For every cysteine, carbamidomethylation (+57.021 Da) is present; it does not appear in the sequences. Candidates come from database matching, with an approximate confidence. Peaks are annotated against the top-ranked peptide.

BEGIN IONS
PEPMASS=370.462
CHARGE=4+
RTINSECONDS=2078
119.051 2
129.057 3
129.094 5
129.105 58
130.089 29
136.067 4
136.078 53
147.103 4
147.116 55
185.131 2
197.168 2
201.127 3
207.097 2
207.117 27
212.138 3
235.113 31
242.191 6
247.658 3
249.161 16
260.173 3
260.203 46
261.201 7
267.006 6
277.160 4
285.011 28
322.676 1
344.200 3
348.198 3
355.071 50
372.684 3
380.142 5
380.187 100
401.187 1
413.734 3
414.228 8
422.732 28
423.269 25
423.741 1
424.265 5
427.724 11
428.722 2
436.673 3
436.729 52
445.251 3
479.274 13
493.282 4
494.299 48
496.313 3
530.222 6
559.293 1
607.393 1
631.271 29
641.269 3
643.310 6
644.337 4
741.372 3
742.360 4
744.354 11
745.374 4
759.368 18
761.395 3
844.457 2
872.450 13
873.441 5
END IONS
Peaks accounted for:
147.116 → y1
494.299 → y4
644.337 → b5
322.676 → b5^2
759.368 → b6
380.187 → b6^2
872.450 → b7
436.729 → b7^2
130.089 → y1-NH3
212.138 → b2-H2O
427.724 → b7-H2O^2
844.457 → a7
185.131 → internal IA
530.222 → internal ERED
136.078 → immonium Y
Hits:
1. KTEREDLIAYLK 0.90
Modified residues: none | Bond coverage: 5 of 11 | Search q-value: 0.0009 | From protein: Cytochrome c (CYCS, P00004) | Organism: Equus caballus

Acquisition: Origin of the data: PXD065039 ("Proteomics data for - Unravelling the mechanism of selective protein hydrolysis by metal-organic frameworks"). Organism: Bos taurus. Sample details: material: purified myoglobin; treatment: UiO-66 hydrolysis. Enzyme: trypsin. MS/MS acquired on Q Exactive HF.